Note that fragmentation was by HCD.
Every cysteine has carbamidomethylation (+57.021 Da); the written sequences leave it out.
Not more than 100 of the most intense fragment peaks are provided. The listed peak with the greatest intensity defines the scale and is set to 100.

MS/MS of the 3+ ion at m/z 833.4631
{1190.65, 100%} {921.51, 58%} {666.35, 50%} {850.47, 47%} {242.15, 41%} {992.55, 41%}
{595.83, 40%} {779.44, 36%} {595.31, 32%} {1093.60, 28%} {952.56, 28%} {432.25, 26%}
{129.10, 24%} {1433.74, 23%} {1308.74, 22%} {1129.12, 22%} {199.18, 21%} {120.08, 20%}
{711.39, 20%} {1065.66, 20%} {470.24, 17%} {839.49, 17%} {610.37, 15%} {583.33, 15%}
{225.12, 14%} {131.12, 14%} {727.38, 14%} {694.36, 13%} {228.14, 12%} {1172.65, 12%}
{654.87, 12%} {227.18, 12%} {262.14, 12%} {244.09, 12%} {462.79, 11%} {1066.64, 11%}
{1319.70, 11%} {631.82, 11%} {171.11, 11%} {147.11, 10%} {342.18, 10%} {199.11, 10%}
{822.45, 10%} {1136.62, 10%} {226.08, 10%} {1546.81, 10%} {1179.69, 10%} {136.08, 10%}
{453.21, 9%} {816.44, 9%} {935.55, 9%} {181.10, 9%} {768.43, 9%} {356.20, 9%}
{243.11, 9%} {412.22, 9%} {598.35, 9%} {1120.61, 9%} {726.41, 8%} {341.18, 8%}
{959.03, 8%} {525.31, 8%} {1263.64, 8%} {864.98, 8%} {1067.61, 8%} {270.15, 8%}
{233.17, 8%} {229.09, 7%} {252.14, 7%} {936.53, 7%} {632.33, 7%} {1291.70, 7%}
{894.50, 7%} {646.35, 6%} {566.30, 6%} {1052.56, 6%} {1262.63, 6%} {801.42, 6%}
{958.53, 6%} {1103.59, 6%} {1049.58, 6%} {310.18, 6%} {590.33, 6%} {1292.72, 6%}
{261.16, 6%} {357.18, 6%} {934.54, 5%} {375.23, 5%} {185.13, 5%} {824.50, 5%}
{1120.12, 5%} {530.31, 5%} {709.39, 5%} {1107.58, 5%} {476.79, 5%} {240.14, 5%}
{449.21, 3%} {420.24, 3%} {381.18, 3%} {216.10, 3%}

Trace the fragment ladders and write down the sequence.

Precursor m/z = 833.4631, charge = 3+, neutral mass = 2497.367 Da.

y ions: C-terminus first, starting mass water plus a proton (19.018):
y1 147.11: +128.09 = K
y2 262.14: +115.03 = D
y3 375.23: +113.09 = L/I
y4 432.25: +57.02 = G
y5 595.31: +163.06 = Y
y6 666.35: +71.04 = A
y7 779.44: +113.09 = L/I
y8 850.47: +71.03 = A
y9 921.51: +71.04 = A
y10 992.55: +71.04 = A
y11 1093.60: +101.05 = T
y12 1190.65: +97.05 = P
y13 1319.70: +129.05 = E
y14 1433.74: +114.04 = N
y15 1546.81: +113.07 = L/I
From the final y ion to the full peptide (MH+): 951.56 = a stretch that the mass alone does not identify

Putting the steps together: [gap 951.56]LNEPTAAALAYGLDK. This is not a full sequence. Mass does not tell L from I, so L stands for either.

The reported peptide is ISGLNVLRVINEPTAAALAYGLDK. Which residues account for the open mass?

951.56 Da is ISGLNVLRV, whose residues add up to 951.587.
Total: 2497.390 Da calculated, 2497.367 Da from the precursor.

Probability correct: 90%
Ions assigned:
129.10  y1-H2O
136.08  imm. Y
147.11  y1
171.11  int(GL)
181.10  int(PT-H2O)
185.13  int(AL)
199.11  int(PT)
216.10  int(NE-CO)
226.08  int(NE-H2O)
228.14  int(LN)
240.14  b3-H2O
244.09  int(NE)
252.14  int(PTA-H2O)
262.14  y2
270.15  int(PTA)
341.18  int(PTAA)
357.18  int(INE)
375.23  y3
412.22  int(PTAAA)
432.25  y4
449.21  int(YGLD)
525.31  int(PTAAAL)
595.31  y5
595.83  y12^2
666.35  y6
779.44  y7
850.47  y8
921.51  y9
952.56  b19^2
992.55  y10
1093.60  y11
1172.65  y12-H2O
1190.65  y12
1319.70  y13
1433.74  y14
1546.81  y15